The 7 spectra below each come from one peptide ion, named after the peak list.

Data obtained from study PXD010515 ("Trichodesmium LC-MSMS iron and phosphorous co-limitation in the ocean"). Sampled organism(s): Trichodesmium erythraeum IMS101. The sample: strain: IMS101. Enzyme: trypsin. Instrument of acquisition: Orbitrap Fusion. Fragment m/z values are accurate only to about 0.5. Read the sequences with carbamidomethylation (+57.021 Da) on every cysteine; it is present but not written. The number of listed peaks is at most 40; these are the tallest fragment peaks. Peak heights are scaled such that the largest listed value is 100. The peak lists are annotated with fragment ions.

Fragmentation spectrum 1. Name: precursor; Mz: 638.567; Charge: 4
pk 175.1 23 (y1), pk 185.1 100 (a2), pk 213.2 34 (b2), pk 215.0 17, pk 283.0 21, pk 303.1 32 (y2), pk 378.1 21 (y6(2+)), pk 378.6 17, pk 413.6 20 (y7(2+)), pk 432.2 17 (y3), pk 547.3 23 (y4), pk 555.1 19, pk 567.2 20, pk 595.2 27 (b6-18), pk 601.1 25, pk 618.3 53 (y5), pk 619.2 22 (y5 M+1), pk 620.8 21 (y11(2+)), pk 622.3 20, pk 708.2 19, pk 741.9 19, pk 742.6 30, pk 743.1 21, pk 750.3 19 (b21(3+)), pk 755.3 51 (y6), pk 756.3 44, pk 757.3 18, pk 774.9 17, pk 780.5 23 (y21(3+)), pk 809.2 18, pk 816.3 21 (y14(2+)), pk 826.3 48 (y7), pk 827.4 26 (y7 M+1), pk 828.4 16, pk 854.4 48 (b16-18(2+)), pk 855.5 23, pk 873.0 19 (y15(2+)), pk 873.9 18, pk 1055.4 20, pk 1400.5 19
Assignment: LVDPTSGHIYIDGEDIAHADEKR
Reliability: confident
Not ruled out: nothing close
Backbone bonds with an ion: 11 of 22; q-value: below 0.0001; From protein: Glycine betaine/L-proline ABC transporter, ATPase subunit (Tery_4109, Q10XA7); Position in protein: 87-109

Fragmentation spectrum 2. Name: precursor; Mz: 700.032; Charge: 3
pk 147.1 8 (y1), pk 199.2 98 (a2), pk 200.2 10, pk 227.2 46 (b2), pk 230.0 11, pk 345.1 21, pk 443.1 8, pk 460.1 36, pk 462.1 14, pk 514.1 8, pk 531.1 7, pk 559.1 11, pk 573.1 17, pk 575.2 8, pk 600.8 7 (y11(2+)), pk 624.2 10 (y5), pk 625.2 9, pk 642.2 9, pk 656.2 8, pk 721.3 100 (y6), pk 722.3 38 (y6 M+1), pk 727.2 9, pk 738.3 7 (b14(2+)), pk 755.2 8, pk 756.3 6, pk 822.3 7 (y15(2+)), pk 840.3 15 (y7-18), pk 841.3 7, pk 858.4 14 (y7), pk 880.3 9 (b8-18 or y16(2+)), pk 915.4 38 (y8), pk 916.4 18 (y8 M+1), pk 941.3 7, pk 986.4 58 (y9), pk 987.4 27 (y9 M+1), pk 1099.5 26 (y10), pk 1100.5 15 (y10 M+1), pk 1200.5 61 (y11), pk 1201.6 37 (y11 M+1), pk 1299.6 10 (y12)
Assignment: LLIDDNDVTIAGHPSNYLK
Reliability: confident
Not ruled out: nothing close
Backbone bonds with an ion: 11 of 18; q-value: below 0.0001; From protein: Transketolase-like (Tery_0721, Q118C1); Position in protein: 194-212

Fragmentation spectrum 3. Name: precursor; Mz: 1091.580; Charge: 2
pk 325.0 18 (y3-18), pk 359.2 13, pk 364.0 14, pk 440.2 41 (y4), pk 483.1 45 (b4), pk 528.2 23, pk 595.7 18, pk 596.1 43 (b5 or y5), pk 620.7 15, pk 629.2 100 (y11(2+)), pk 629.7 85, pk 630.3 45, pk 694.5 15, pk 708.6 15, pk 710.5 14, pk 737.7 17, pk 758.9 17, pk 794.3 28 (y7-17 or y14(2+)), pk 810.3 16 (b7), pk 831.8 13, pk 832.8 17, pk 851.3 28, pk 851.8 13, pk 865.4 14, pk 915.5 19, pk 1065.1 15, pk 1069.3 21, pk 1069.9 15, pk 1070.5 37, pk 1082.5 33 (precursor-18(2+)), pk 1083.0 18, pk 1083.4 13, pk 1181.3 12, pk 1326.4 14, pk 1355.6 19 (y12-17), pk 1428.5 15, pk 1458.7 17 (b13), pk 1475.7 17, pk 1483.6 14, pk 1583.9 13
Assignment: (-17.03)-QLEELLTDFTVVSQRPAPR
Reliability: fairly confident
Not ruled out: nothing close
Backbone bonds with an ion: 5 of 18; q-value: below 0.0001; From protein: RuBisCO accumulation factor 1 (raf1, Q10XM9); Position in protein: 200-218

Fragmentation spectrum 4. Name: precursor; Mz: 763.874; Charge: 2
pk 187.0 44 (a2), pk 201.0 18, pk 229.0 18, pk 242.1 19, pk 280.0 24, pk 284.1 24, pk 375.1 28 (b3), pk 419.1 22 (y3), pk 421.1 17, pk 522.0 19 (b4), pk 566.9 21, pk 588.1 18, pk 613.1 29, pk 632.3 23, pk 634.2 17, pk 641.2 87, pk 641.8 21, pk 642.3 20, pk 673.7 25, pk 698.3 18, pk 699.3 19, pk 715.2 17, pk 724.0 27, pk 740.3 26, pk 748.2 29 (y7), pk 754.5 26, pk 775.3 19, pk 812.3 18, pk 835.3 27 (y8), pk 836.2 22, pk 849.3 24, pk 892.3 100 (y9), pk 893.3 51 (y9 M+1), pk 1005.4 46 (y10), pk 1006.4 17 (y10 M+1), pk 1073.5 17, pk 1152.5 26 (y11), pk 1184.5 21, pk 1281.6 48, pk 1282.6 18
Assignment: TICFIGSSAGNFPR
Reliability: fairly confident
Not ruled out: nothing close
Backbone bonds with an ion: 6 of 13; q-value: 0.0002; From protein: Histidine-specific methyltransferase SAM-dependent domain-containing protein (Tery_0089, Q11A79); Position in protein: 159-172

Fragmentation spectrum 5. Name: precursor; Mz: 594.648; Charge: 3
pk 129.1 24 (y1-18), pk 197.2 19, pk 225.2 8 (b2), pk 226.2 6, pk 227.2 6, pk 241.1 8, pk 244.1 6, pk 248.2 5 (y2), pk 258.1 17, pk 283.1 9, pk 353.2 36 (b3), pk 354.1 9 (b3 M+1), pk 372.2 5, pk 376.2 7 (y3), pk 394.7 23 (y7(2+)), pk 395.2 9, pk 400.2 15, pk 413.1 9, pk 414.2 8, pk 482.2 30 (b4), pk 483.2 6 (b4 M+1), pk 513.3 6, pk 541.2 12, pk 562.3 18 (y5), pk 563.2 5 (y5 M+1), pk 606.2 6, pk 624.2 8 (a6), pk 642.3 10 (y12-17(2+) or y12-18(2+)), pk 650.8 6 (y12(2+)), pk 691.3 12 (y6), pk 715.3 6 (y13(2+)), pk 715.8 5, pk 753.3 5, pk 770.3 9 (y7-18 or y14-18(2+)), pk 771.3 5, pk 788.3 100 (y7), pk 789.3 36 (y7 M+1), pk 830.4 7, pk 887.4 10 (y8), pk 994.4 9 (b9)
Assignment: (-17.03)-QIQELGDKVPEADKTK
Reliability: confident
Not ruled out: nothing close
Backbone bonds with an ion: 9 of 15; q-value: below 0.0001; From protein: Chaperone protein DnaK (dnaK, Q116E2); Position in protein: 543-558

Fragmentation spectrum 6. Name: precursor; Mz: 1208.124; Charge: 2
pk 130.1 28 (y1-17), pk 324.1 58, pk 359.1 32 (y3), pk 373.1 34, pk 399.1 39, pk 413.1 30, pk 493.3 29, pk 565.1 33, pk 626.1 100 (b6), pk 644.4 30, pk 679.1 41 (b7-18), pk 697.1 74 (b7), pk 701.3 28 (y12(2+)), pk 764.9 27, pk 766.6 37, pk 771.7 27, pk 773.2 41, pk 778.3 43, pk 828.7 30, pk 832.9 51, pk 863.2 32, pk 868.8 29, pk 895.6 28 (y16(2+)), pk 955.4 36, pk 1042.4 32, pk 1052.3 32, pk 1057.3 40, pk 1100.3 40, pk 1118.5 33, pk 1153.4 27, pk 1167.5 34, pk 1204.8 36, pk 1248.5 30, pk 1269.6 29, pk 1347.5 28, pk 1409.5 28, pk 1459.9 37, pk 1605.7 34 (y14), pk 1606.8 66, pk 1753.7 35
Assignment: (-17.03)-QVGENDAIFGTVTDRELVEVIK
Reliability: fairly confident
Not ruled out: nothing close
Backbone bonds with an ion: 5 of 21; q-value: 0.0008; From protein: Large ribosomal subunit protein bL9 (rplI, Q115S4); Position in protein: 87-108

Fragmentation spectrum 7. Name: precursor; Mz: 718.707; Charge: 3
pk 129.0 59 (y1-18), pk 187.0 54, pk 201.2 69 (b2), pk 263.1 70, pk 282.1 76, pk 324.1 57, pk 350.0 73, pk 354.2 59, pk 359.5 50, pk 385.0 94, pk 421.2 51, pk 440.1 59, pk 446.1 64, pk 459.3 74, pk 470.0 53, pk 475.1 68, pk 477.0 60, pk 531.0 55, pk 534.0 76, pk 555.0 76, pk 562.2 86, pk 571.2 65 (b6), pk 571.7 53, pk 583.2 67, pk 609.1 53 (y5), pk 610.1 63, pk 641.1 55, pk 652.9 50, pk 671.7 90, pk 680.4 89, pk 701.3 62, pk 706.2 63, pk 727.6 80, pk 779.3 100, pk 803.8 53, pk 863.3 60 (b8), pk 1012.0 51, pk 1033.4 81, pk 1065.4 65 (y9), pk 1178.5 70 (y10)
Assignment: ISTGIVYEIINDLNNSFNK
Reliability: fairly confident
Not ruled out: nothing close
Backbone bonds with an ion: 6 of 18; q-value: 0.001; From protein: Dynamin (Tery_2546, Q111S7); Position in protein: 474-492